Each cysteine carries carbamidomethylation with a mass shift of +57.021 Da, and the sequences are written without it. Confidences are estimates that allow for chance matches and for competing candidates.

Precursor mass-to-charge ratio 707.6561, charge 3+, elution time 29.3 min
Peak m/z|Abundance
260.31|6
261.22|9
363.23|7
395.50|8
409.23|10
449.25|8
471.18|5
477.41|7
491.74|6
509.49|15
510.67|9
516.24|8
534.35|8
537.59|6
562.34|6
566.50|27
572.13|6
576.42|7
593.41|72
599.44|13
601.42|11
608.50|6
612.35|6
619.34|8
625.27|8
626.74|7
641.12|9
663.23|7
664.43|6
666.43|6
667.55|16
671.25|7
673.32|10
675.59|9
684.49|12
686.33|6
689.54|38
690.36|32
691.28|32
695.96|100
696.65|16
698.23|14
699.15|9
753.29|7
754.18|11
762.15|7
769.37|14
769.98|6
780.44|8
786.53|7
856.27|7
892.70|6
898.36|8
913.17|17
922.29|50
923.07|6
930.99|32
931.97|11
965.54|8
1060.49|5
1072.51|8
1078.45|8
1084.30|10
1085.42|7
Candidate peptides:
1) IM[Oxidation]PLGASSTYGEGSSTGNGYR, 99%
Mods: oxidation on M2; Explained intensity: 24%; Bonds covered: 10 of 20; Taxon: Verticillium longisporum; Residues whose order the peaks leave open: I1-M2, P3-A6, S8-G13, Y20-R21
Matched peaks:
| m/z | ion |
|---|---|
| 395.50 | y3 |
| 509.49 | y4 |
| 566.50 | y5 |
| 667.55 | y6 |
| 762.15 | y15++ |
| 930.99 | y19++ |
| 261.22 | b2 |
| 599.44 | b6 |
| 686.33 | b7 |
| 641.12 | b13++ |
| 684.49 | b14++ |
| 892.70 | b19++ |
| 922.29 | y19-H2O++ |

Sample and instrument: Organism: Verticillium longisporum. Conditions of this sample: strain: Vl43; material: culture supernatant (exoproteome); medium: simulated xylem medium; time: 4 days in test medium after 4 days pre-culture. The protease used was trypsin. The peptide ions were fragmented by CID; the mass spectrometer was LTQ Orbitrap Velos. Expect fragment mass errors of up to 0.5 m/z.